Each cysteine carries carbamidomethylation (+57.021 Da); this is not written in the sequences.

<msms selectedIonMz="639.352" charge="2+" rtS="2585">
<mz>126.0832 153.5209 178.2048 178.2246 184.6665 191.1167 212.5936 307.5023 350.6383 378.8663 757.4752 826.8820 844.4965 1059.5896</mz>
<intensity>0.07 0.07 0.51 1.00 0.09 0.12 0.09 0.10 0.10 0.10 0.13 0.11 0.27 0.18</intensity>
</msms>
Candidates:
1) AFSQSVQK[+114.0429]IR, probability 0.90
Chemical formula: C55H92N18O17
Theoretical neutral mass: 1276.6888 Da
Share of listed intensity explained: 24%
Protein: ATP-binding cassette sub-family C member 5 (ABCC5, O15440)
Position in protein: 376-385
Species: Homo sapiens
Neutral mass: 1276.689 Da
Annotation: a2 (191.1167), y5 (757.4752), y6 (844.4965), y8 (1059.5896)

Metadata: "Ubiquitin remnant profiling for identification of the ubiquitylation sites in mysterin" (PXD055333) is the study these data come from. In terms of species, the sample is from Homo sapiens. Recorded for this sample: strain: HEK293T; material: cells; genotype: mysterin RZ finger mutant (H4509A) overexpression; extract: K-ε-GG ubiquitin remnant peptide enrichment. The protease used was trypsin. The peptide ions were fragmented by HCD; the mass spectrometer was Orbitrap Fusion Lumos.